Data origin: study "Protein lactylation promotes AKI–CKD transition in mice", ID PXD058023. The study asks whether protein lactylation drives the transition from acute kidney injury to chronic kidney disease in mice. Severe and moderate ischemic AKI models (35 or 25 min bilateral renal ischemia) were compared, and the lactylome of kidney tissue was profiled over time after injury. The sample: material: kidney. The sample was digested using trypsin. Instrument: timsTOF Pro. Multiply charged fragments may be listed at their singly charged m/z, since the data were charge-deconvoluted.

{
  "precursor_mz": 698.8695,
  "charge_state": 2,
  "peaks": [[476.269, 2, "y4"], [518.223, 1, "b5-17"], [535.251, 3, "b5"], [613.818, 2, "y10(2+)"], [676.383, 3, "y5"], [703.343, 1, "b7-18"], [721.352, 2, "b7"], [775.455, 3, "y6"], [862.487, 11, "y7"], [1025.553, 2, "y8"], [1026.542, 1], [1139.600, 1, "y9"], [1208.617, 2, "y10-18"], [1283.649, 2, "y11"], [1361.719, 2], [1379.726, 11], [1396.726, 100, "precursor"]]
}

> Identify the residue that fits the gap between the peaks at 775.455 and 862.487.
The interval measures 87.032 and matches serine (S), residue mass 87.032.

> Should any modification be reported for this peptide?
Yes. Modification list: lactylation on K8.

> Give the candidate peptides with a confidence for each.
IGSNYSVK[Lactyl]TVEK (fairly high, 90%)